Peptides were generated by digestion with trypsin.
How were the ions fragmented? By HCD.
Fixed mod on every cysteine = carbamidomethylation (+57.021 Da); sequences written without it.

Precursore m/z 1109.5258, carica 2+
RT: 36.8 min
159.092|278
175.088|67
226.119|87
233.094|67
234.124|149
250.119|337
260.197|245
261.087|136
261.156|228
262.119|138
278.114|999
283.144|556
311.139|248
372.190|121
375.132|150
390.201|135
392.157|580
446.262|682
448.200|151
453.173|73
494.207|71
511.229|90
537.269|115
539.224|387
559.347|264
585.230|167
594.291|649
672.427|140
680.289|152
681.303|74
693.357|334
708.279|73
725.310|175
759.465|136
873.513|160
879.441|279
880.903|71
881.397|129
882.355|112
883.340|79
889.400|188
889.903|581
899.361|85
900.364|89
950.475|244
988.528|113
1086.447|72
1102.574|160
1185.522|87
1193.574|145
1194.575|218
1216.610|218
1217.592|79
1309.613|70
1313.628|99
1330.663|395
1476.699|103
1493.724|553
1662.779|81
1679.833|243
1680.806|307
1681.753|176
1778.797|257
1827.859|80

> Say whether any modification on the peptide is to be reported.
No, nothing to report.

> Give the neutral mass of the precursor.
Neutral mass: 2217.037 Da; formula: (m/z − 1.00728) × 2.

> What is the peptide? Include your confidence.
1) NYNFWYNNNDNSLIGEIK - good

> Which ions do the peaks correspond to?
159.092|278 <immonium W>
175.088|67 <none>
226.119|87 <none>
233.094|67 <none>
234.124|149 <int. NF-CO>
250.119|337 <a2>
260.197|245 <y2>
261.087|136 <b2-NH3>
261.156|228 <none>
262.119|138 <int. NF>
278.114|999 <b2>
283.144|556 <none>
311.139|248 <none>
372.190|121 <none>
375.132|150 <b3-NH3>
390.201|135 <none>
392.157|580 <b3>
446.262|682 <y4>
448.200|151 <int. NFW>
453.173|73 <none>
494.207|71 <none>
511.229|90 <a4>
537.269|115 <none>
539.224|387 <b4>
559.347|264 <y5>
585.230|167 <none>
594.291|649 <none>
672.427|140 <y6>
680.289|152 <none>
681.303|74 <none>
693.357|334 <none>
708.279|73 <b5-NH3>
725.310|175 <b5>
759.465|136 <y7>
873.513|160 <y8>
879.441|279 <none>
880.903|71 <none>
881.397|129 <none>
882.355|112 <none>
883.340|79 <none>
889.400|188 <none>
889.903|581 <none>
899.361|85 <none>
900.364|89 <none>
950.475|244 <none>
988.528|113 <y9>
1086.447|72 <none>
1102.574|160 <y10>
1185.522|87 <none>
1193.574|145 <none>
1194.575|218 <none>
1216.610|218 <y11>
1217.592|79 <none>
1309.613|70 <none>
1313.628|99 <y12-NH3>
1330.663|395 <y12>
1476.699|103 <y13-NH3>
1493.724|553 <y13>
1662.779|81 <y14-NH3>
1679.833|243 <none>
1680.806|307 <none>
1681.753|176 <none>
1778.797|257 <none>
1827.859|80 <none>

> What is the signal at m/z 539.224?
Identity of m/z 539.224: b4 - the first 4 residues (NYNF), charge 1+.

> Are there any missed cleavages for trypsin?
Zero missed sites.

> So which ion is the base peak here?
m/z: 278.114 | Ion: b2 | Description: the first 2 residues (NY), charge 1+

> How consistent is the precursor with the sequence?
The deviation from the calculated m/z of 1109.5136 is +11.0 ppm.